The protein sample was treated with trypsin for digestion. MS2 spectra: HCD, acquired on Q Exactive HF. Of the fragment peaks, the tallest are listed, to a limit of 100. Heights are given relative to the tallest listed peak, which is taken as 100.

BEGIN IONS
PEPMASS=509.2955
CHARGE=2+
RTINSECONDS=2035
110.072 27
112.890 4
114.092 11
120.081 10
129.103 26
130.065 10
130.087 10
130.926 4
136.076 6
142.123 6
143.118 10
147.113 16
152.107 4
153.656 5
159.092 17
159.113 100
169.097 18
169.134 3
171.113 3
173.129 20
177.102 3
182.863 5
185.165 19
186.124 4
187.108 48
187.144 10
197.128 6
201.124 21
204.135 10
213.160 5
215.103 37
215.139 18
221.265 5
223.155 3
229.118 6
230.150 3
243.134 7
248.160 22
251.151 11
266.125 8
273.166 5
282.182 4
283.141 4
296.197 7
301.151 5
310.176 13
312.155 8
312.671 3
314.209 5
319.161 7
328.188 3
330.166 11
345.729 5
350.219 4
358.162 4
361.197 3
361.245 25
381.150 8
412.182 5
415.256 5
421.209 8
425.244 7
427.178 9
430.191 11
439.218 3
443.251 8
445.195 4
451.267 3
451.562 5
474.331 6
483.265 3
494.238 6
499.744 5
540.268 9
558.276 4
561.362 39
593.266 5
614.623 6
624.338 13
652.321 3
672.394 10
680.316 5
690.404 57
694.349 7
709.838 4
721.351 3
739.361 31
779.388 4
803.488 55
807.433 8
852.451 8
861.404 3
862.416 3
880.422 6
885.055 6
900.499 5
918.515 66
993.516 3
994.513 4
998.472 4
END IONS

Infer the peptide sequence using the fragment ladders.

The 2+ precursor at m/z 509.2955 corresponds to a neutral mass of 1016.576 Da.

Beginning at water plus a proton (19.018), read the y ions from the C-terminus:
y1 147.113: +128.095 = K
y2 248.160: +101.047 = T
y3 361.245: +113.085 = L/I
y4 474.331: +113.086 = L/I
y5 561.362: +87.031 = S
y6 690.404: +129.042 = E
y7 803.488: +113.084 = L/I
y8 918.515: +115.027 = D
From the final y ion to the whole peptide (MH+): 99.07 = V

b series, reading in from the N-terminus, initial value a proton (1.007):
b2 215.103: +214.096 = maybe D + V; order not shown
b3 328.188: +113.085 = L/I

VDIESILTK is the matched peptide, and its calculated mass is 1016.575 Da. The mass differences alone cannot distinguish L from I.

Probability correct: 99%
Ions assigned: 918.515 y(8) | 690.404 y(6) | 803.488 y(7) | 187.108 a(2) | 561.362 y(5) | 215.103 b(2) | 129.103 y(1)-18 | 361.245 y(3) | 248.160 y(2) | 147.113 y(1) | 310.176 b(3)-18 | 330.166 int. IES | 130.087 y(1)-17 | 672.394 y(6)-18 | 443.251 int. IESI | 312.155 int. IES-18 | 296.197 int. SIL-18 | 474.331 y(4) | 900.499 y(8)-18 | 314.209 int. SIL | 415.256 int. SILT | 445.195 int. DIES | 358.162 int. DIE | 439.218 b(4)-18 | 230.150 y(2)-18 | 328.188 b(3)